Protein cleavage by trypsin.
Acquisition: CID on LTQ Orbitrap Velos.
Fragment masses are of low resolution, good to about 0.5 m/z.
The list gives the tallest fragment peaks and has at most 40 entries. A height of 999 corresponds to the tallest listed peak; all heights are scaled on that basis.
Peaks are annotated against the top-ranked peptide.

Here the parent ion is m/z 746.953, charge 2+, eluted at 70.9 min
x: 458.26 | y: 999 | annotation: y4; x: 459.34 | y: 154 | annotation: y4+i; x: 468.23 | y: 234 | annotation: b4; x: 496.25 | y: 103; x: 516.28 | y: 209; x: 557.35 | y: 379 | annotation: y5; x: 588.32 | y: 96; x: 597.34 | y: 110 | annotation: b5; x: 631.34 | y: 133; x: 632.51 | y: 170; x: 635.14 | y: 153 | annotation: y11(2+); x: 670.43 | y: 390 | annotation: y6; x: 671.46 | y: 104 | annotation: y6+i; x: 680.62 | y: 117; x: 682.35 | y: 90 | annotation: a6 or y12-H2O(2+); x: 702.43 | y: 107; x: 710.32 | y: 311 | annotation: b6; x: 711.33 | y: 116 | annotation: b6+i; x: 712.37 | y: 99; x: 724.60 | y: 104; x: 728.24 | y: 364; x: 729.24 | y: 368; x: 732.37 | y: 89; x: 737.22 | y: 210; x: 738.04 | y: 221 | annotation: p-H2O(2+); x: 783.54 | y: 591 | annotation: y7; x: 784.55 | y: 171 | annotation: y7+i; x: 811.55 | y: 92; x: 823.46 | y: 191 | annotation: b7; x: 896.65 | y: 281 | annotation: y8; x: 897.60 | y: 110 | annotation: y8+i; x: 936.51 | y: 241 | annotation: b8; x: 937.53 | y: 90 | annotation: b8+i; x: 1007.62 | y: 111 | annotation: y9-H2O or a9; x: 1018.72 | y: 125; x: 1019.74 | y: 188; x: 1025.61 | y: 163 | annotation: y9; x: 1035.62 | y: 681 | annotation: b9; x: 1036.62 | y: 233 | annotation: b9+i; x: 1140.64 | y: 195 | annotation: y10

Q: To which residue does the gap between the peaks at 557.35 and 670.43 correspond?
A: The spacing of 113.08 matches leucine or isoleucine (L/I), whose residue mass is 113.08.

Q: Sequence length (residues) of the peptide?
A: Peptide length = 13 residues.

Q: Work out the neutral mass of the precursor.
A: 1491.891 Da, calculated as (m/z − 1.00728) × 2.

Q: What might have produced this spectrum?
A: (pyro)-QLKDEILLVPITK
Chance of being right: 0.99
Next best: -

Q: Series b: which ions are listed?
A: b4, b5, b6, b7, b8 and b9.

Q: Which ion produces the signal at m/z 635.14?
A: That peak, m/z 635.14, is y11(2+): the last 11 residues (KDEILLVPITK), charge 2+.

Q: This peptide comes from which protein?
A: Transcription-repair-coupling factor (mfd, Q181A0), residues 1090 to 1102.

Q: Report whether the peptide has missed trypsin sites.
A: Yes: after K3 (1 in all).